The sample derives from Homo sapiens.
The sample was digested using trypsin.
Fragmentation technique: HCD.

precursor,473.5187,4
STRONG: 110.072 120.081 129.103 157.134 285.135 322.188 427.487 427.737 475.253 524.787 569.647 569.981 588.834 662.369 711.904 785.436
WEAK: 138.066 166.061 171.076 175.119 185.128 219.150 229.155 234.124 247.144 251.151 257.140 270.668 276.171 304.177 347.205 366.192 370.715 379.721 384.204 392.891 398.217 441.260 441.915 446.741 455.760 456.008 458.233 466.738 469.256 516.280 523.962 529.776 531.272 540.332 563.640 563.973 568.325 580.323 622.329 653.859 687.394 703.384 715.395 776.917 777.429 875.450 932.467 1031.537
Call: ALHFVFKVGNRFQTAR (prob. 99%)
PTMs: none
Chemical formula: C88H135N27O20
Mass error: +4.2 ppm
Matched intensity: 88%
Bond coverage: 12 of 15
Order not shown by the fragments: N10-R11, F12-Q13, T14-A15
Peaks accounted for: 175.119 y1, 347.205 y3, 622.329 y5, 446.741 y7++, 475.253 y8++, 524.787 y9++, 588.834 y10++, 392.891 y10+++, 662.369 y11++, 441.915 y11+++, 711.904 y12++, 785.436 y13++, 523.962 y13+++, 569.647 y14+++, 427.487 y14++++, 455.760 y15++++, 185.128 b2, 322.188 b3, 469.256 b4, 568.325 b5, 715.395 b6, 458.233 y4-NH3, 875.450 y7-NH3, 932.467 y8-NH3, 466.738 y8-NH3++, 1031.537 y9-NH3, 580.323 y10-NH3++, 653.859 y11-NH3++, 703.384 y12-NH3++, 776.917 y13-NH3++, 304.177 b3-H2O, 157.134 a2, 441.260 a4, 540.332 a5, 687.394 a6, 219.150 int FV-CO, 247.144 int FV, 251.151 int LH, 257.140 int HF-CO, 276.171 int FK, 285.135 int HF, 384.204 int HFV, 398.217 int LHF, 531.272 int HFVF, 110.072 immonium H, 120.081 immonium F, 427.737 y14++++ isotope, 456.008 y15++++ isotope, 569.981 y14+++ isotope